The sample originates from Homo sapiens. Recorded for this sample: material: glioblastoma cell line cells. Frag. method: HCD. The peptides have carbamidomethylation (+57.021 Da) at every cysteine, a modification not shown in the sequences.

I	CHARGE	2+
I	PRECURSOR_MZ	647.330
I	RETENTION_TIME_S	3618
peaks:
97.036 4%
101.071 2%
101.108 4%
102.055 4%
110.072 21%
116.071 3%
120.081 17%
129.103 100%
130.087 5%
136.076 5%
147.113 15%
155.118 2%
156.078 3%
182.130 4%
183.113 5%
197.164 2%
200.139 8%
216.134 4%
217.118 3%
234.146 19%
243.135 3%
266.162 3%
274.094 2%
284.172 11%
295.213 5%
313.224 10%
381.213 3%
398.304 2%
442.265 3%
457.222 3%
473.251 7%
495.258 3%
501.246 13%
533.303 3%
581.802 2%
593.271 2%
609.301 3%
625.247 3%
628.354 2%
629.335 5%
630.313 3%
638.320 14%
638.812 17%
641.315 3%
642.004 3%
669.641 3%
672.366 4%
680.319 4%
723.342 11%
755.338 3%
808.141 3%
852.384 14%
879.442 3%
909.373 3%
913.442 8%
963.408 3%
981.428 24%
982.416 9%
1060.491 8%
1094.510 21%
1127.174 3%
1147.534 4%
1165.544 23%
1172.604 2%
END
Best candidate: KAIEENNNFSK
Confidence in the match: 0.90
Runners-up: KALEENNNFSK (confidence 0.05)
These differ only by I and L, which have the same mass.
PTMs: none | Bond coverage: 10 of 10 | Order taken from the database: none
Peak identities, assuming the first:
101.108	a1
102.055	E immonium
120.081	F immonium
129.103	y1-H2O
130.087	y1-NH3
147.113	y1
182.130	b2-H2O
183.113	b2-NH3
200.139	b2
216.134	y2-H2O
217.118	y2-NH3
234.146	y2
243.135	internal IE
295.213	b3-H2O
313.224	b3
381.213	y3
442.265	b4
457.222	b8++
495.258	y4
609.301	y5
638.320	precursor-H2O++
638.812	precursor-NH3++
723.342	y6
852.384	y7
913.442	b8
963.408	y8-H2O
981.428	y8
1060.491	b9
1094.510	y9
1147.534	b10
1165.544	y10